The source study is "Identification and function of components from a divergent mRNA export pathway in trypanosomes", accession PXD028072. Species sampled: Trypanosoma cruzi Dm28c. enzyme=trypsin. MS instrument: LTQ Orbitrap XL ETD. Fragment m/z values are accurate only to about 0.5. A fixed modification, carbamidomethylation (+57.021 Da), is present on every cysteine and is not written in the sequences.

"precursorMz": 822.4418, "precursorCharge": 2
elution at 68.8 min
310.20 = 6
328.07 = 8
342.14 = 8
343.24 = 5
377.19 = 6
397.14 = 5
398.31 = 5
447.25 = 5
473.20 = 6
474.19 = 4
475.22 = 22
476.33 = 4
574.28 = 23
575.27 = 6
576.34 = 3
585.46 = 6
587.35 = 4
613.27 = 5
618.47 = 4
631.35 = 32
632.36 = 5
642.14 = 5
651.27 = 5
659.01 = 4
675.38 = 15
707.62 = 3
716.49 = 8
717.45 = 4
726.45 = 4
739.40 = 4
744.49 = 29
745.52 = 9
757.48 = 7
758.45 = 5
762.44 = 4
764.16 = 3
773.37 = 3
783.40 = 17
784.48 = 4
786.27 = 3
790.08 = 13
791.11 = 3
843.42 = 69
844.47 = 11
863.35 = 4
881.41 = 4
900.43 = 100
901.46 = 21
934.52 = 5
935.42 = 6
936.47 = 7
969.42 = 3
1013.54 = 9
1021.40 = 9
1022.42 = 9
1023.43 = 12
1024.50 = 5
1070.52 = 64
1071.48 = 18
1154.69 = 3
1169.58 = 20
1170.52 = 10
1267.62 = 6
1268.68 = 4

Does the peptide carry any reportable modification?
Yes, this peptide carries an acetaldehyde adduct on the N-terminus.

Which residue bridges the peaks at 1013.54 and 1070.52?
They sit 56.98 apart, and that matches glycine (G) (residue mass 57.02).

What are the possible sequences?
(+26)-TSLFVGLGPAGGAISDR
Match confidence: 85%

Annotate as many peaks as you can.
310.20 -> b3-H2O; 328.07 -> b3; 377.19 -> y3; 447.25 -> a4; 473.20 -> y4-NH3; 475.22 -> b4; 476.33 -> b4 iso1; 574.28 -> b5; 575.27 -> b5 iso1; 585.46 -> y13++; 613.27 -> b6-H2O; 631.35 -> b6; 632.36 -> b6 iso1; 659.01 -> y14++; 675.38 -> y7; 716.49 -> a7; 726.45 -> b7-H2O; 744.49 -> b7; 745.52 -> b7 iso1; 783.40 -> b8-H2O; 784.48 -> b8-H2O iso1; 843.42 -> y9; 844.47 -> y9 iso1; 900.43 -> y10; 901.46 -> y10 iso1; 969.42 -> b10; 1013.54 -> y11; 1070.52 -> y12; 1071.48 -> y12 iso1; 1154.69 -> b13; 1169.58 -> y13; 1170.52 -> y13 iso1; 1267.62 -> b14; 1268.68 -> b14 iso1

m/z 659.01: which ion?
mz=659.01; ion=y14++; description=the last 14 residues (FVGLGPAGGAISDR), charge 2+

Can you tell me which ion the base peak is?
m/z: 900.43 | Ion: y10 | Description: the last 10 residues (GPAGGAISDR), charge 1+